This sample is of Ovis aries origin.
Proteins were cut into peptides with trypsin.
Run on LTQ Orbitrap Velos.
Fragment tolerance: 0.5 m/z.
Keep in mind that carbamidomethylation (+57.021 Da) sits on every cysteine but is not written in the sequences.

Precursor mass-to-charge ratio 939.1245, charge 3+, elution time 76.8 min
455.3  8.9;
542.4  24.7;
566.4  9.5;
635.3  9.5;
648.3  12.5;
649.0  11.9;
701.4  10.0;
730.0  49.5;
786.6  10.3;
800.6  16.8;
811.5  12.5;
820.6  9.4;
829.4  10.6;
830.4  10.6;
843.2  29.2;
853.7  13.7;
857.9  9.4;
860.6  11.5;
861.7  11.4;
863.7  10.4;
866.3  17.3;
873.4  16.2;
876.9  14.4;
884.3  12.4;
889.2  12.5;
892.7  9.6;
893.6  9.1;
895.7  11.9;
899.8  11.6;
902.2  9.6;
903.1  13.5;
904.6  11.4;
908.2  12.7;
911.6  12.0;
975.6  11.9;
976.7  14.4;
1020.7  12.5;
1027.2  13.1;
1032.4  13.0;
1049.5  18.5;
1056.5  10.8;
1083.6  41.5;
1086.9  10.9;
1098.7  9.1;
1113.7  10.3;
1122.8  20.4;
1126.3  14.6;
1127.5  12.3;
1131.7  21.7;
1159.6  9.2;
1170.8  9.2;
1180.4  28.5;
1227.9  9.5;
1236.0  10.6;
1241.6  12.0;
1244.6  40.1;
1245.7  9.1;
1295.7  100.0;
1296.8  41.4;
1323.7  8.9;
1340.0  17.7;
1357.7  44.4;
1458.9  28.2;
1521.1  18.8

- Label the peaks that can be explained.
  m/z 566.4: y5
m/z 1083.6: y10
m/z 542.4: y10(2+)
m/z 1295.7: y12 +PD
m/z 1458.9: y13 +Y
m/z 730.0: y13(2+)
m/z 786.6: y14(2+) +I
m/z 843.2: y15(2+) +L
m/z 892.7: y16(2+) +V
m/z 1020.7: y19(2+) +AQG
m/z 1049.5: y20(2+) +G
m/z 1122.8: y21(2+) +F
m/z 1180.4: y22(2+) +D
m/z 853.7: y24(3+) +AQ
m/z 975.6: b10
m/z 1032.4: b11 +G
m/z 1131.7: b12 +V
m/z 1357.7: b14 +LI
m/z 701.4: b7-18
m/z 829.4: b9-18
m/z 800.6: y7 or b16-18(2+)
m/z 1113.7: b12-18 or y21-18(2+)
m/z 1296.8: y12 13C

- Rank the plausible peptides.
  VASAQDFGAQGVLIYPDPADFSQGPHK 99%

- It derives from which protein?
  Transferrin receptor protein 2 (JEQ12_012662, A0A835ZL53), residues 673 to 699; number of other genes with the same peptide: 1.

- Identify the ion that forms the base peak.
  The peak at m/z 1295.7 is y12: the last 12 residues (PDPADFSQGPHK), charge 1+.

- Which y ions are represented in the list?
  y5, y10, y12, y13, y14, y15, y16, y19, y20, y21, y22 and y24.